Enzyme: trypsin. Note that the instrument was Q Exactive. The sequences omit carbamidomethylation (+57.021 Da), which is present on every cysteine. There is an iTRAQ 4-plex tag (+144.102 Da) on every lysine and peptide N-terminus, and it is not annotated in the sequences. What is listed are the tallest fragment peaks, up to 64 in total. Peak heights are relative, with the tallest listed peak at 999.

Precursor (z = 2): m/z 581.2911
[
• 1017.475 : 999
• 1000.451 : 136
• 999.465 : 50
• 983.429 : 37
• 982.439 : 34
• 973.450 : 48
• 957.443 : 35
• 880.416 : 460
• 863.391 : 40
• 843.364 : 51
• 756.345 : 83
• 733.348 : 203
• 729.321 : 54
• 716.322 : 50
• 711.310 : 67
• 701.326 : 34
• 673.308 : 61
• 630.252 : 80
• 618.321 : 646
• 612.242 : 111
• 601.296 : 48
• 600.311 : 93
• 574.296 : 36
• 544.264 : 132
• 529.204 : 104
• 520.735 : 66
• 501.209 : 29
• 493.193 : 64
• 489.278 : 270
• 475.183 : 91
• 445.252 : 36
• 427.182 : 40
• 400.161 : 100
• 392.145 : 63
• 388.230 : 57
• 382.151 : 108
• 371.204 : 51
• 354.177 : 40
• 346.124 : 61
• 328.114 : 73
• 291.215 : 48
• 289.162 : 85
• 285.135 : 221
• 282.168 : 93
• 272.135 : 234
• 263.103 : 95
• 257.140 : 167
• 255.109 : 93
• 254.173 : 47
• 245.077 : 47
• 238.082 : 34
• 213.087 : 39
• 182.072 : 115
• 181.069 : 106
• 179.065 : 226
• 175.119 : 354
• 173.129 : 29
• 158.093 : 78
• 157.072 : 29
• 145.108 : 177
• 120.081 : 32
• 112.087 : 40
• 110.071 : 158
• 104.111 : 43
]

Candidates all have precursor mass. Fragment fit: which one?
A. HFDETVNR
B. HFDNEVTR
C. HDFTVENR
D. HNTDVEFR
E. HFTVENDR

It's A: HFDETVNR. Count the b and y ions that match: 10 for A, 6 for B, 6 for C, 3 for D and 4 for E.

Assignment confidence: 99%
Identified fragments:
110.071  immonium H
112.087  immonium R-17
120.081  immonium F
145.108  tag ion
158.093  y1-17
175.119  y1
245.077  internal DE
254.173  a1
263.103  internal FD
272.135  y2-17
282.168  b1
289.162  y2
328.114  internal DET-18
346.124  internal DET
371.204  y3-17
388.230  y3
392.145  internal FDE
489.278  y4
493.193  internal FDET
544.264  b3
600.311  y5-18
601.296  y5-17
618.321  y5
673.308  b4
716.322  y6-17
733.348  y6
756.345  b5-18
863.391  y7-17
880.416  y7